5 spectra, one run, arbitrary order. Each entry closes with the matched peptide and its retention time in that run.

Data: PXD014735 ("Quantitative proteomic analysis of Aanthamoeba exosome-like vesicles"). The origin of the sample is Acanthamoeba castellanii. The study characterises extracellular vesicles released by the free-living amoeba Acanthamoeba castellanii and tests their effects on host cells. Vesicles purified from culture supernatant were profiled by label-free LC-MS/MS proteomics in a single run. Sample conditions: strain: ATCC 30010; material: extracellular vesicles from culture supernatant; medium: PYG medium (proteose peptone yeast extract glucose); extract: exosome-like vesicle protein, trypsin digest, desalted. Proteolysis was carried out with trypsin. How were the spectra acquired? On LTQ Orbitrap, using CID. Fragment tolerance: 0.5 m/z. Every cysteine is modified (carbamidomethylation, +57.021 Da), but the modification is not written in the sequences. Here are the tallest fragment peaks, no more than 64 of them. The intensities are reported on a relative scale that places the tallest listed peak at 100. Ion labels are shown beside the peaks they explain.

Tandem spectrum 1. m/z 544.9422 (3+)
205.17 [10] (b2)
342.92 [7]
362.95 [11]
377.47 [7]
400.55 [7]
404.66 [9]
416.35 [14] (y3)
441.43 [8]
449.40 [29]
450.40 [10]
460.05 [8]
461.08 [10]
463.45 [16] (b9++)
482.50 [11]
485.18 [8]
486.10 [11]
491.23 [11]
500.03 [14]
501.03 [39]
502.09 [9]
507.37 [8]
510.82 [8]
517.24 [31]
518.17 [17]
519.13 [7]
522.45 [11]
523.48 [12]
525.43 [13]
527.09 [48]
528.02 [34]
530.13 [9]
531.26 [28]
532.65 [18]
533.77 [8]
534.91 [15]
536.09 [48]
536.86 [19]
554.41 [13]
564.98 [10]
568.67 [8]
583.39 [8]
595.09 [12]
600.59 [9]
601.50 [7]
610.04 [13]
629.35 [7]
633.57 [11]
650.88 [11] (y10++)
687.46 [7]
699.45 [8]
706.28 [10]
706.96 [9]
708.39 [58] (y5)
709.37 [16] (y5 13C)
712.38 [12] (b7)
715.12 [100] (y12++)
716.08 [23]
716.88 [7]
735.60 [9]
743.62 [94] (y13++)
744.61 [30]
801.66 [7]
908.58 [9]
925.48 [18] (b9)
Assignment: FGGAEHLNVYELQR (99%)
RT: 41.2 min

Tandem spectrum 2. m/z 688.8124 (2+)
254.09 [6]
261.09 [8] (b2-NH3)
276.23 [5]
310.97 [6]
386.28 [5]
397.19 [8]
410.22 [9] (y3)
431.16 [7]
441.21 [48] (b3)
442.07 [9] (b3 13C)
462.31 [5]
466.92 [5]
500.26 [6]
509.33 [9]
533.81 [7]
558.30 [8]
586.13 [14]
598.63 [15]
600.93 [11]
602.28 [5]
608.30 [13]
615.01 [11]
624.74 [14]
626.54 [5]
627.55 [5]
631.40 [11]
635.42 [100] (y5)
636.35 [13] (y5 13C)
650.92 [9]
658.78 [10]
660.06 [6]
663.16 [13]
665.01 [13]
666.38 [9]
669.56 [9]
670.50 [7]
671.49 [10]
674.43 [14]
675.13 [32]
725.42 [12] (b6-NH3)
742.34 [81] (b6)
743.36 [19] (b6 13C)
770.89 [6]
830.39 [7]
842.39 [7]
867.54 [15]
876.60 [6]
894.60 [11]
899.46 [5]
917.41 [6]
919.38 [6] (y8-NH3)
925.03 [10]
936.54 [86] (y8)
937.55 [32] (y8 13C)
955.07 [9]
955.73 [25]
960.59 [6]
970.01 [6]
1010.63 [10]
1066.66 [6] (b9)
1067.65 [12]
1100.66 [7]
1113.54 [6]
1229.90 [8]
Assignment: NYYPGFPQVYE (99%)
RT: 51.7 min

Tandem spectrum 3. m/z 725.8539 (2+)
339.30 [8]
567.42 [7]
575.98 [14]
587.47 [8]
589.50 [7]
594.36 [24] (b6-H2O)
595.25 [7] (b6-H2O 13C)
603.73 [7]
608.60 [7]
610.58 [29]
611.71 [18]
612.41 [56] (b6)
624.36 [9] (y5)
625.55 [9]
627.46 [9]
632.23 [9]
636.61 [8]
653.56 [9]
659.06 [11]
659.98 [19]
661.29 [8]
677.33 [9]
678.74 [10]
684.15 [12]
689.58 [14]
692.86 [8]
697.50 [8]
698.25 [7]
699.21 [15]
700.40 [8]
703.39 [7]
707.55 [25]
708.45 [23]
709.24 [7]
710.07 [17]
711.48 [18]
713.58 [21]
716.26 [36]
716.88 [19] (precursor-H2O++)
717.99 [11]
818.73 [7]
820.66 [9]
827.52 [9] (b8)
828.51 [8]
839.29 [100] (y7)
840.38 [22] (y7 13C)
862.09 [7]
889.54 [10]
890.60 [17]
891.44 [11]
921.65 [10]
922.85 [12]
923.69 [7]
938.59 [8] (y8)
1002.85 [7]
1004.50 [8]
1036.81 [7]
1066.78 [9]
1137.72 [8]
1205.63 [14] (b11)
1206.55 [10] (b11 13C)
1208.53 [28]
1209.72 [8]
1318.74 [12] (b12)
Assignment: SSPIQVSQCAFLN (99%)
RT: 46.4 min

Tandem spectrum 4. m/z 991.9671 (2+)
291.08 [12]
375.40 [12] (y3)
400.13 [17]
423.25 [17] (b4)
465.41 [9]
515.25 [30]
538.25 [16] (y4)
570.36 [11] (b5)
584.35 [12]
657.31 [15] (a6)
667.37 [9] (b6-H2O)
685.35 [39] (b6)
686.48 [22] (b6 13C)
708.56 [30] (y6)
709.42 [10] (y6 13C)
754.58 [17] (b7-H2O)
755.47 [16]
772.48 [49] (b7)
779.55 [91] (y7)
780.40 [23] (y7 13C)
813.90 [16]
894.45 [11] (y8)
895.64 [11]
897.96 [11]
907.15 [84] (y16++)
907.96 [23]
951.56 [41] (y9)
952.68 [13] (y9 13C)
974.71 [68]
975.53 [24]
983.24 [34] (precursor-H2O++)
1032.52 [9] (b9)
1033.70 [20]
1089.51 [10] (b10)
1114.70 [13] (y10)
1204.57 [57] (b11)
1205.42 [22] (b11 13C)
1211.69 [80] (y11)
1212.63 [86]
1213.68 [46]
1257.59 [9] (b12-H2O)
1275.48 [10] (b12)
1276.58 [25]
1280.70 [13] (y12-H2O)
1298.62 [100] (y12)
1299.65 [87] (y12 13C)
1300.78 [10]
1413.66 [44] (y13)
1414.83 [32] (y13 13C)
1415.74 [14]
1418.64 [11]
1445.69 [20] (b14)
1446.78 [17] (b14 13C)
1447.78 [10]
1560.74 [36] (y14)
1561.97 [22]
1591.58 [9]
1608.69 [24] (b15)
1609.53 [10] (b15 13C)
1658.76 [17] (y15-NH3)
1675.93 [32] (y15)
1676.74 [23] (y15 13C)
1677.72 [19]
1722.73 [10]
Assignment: GLHDFDSPYGDAGLYLSR (99%)
RT: 47.5 min

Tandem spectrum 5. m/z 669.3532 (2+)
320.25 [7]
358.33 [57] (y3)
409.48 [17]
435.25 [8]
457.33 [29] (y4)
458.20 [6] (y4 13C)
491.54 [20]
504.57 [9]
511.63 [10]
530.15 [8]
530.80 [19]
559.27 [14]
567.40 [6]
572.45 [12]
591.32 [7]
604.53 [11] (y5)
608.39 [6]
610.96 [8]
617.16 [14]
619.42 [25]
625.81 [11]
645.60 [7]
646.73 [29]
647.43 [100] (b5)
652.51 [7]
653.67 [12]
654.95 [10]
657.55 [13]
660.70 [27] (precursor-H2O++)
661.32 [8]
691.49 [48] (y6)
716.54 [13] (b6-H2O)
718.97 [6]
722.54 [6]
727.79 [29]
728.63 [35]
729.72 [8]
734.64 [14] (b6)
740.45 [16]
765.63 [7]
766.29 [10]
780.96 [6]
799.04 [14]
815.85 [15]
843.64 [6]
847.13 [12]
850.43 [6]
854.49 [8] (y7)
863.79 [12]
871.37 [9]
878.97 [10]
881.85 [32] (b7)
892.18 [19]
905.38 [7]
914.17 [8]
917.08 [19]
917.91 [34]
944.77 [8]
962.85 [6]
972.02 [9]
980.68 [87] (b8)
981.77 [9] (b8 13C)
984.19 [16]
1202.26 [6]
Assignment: LEQLYSFVPEL (99%)
RT: 63.1 min